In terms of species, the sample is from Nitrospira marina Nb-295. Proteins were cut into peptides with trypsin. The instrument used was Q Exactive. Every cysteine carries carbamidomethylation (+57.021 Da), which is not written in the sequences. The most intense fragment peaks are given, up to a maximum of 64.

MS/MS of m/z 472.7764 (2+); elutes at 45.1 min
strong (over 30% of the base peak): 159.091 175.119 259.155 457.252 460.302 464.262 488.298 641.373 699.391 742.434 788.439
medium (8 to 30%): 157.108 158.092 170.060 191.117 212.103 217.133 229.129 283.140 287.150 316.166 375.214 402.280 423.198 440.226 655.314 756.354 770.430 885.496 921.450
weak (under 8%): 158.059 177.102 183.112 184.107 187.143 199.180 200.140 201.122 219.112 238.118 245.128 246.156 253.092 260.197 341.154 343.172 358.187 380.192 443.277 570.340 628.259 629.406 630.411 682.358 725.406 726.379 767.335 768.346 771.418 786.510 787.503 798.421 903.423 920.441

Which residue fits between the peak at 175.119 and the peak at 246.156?
Gap of 71.037 observed, consistent with residue mass 71.037 for alanine (A).

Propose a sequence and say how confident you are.
1) RFALPNAR - near certain, 99%

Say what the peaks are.
157.108 y1-H2O, 158.092 y1-NH3, 175.119 y1, 184.107 internal PN-CO, 191.117 internal FA-CO, 212.103 internal PN, 219.112 internal FA, 229.129 y4(2+), 246.156 y2, 283.140 internal PNA, 287.150 b2-NH3, 343.172 y3-NH3, 358.187 b3-NH3, 375.214 b3, 440.226 y4-NH3, 457.252 y4, 460.302 a4, 464.262 precursor-NH3(2+), 488.298 b4, 570.340 y5, 641.373 y6, 699.391 b6, 742.434 a7, 770.430 b7, 771.418 y7-NH3, 788.439 y7

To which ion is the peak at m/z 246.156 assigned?
m/z 246.156 is y2: the last 2 residues (AR), charge 1+.

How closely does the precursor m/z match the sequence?
Taking 472.7749 as the calculated m/z, the error equals +3.2 ppm.